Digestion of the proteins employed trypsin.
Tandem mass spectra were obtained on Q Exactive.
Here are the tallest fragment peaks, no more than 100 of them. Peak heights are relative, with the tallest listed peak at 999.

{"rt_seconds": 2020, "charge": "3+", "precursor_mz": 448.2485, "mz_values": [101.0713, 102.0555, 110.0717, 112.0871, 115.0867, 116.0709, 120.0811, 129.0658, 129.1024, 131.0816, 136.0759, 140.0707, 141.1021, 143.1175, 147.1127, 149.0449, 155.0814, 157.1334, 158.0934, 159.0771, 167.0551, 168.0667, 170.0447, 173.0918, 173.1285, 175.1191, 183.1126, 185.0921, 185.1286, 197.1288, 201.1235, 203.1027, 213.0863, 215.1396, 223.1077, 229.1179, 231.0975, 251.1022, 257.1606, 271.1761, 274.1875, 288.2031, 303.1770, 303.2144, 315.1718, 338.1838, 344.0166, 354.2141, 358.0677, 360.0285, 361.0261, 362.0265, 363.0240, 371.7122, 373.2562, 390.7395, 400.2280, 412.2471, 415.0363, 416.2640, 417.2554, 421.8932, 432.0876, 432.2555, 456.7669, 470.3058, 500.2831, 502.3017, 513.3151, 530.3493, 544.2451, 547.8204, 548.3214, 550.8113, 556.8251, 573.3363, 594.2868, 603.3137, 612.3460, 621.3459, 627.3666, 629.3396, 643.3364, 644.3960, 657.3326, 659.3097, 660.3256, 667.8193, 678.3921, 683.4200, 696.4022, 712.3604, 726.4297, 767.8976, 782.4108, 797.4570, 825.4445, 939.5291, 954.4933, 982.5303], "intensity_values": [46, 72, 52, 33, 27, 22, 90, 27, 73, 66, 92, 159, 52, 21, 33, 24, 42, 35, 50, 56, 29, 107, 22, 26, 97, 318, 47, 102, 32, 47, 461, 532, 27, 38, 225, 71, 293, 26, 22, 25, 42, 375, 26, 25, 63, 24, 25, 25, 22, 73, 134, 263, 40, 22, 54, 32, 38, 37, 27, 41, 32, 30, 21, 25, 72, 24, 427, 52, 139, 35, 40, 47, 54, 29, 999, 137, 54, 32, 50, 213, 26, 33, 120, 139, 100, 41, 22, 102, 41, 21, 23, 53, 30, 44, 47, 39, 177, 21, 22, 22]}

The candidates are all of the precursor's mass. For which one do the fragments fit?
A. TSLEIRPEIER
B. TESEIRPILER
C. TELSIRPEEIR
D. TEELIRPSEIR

Candidate C. Totals of matched b and y ions: 6 for A, 5 for B, 10 for C and 6 for D.

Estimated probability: 99%
Peak annotations: 175.1191 is y1, 288.2031 is y2, 643.3364 is y5, 400.2280 is y6^2, 456.7669 is y7^2, 500.2831 is y8^2, 556.8251 is y9^2, 621.3459 is y10^2, 231.0975 is b2, 797.4570 is b7, 158.0934 is y1-NH3, 271.1761 is y2-NH3, 782.4108 is y6-NH3, 982.5303 is y8-NH3, 547.8204 is y9-H2O^2, 612.3460 is y10-H2O^2, 213.0863 is b2-H2O, 203.1027 is a2, 173.1285 is internal LS-CO, 183.1126 is internal LS-H2O, 201.1235 is internal LS, 470.3058 is internal LSIR, 102.0555 is immonium E, 112.0871 is immonium R-NH3, 548.3214 is y9-H2O^2 13C